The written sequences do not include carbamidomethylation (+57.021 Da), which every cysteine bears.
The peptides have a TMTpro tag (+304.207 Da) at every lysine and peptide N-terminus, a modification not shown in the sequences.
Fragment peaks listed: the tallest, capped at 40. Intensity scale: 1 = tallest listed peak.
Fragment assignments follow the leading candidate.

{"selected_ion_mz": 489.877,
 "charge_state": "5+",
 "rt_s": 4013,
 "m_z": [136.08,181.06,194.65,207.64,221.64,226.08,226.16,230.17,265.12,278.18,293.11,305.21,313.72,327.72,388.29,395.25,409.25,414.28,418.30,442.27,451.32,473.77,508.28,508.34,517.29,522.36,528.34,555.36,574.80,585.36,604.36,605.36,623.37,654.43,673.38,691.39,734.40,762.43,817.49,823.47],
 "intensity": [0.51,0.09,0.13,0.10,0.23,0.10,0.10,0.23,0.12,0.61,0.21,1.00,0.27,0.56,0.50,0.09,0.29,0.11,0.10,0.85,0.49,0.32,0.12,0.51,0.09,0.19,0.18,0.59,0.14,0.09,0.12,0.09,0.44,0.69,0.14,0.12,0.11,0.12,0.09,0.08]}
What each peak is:
- y1 +K, 451.32
- y1^2, 226.16
- y2 +G, 508.34
- y3 +D, 623.37
- y4^2 +K, 528.34
- y5^2 +N, 585.36
- b1 +H, 442.27
- b1^2, 221.64
- b2 +L, 555.36
- b2^2, 278.18
- b3 +V, 654.43
- b3^2, 327.72
- b4 +Y, 817.49
- b4^2, 409.25
- b5^2 +E, 473.77
- b6^2 +S, 517.29
- b7^2 +D, 574.80
- y3-H2O, 605.36
- b6-H2O^2, 508.28
- a1, 414.28
- internal YE-CO, 265.12
- internal YE, 293.11
- Imm-Y, 136.08
- whole tag, 305.21
Top candidate: HLVYESDQNKDGK
Assignment confidence: very strong
Not ruled out: none close
Modifications: only the fixed ones
Chemical formula: C89[13C]21H176N22[15N]6O33
Intensity explained: 77%
Bonds covered: 12 of 12
Protein match: Calumenin (CALU, O43852)
Residues: 272-284
Taxon: Homo sapiens
Neutral mass: 2444.349 Da
Order taken from the database: none

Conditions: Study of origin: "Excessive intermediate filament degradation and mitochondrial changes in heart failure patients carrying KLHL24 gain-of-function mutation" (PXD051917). Sample from Homo sapiens. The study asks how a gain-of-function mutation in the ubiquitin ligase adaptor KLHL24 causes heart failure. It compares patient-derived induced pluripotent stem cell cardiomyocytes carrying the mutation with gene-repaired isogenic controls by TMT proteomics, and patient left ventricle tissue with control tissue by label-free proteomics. Proteins were proteolysed with trypsin. Instrument = Orbitrap Exploris 480; fragmentation = HCD.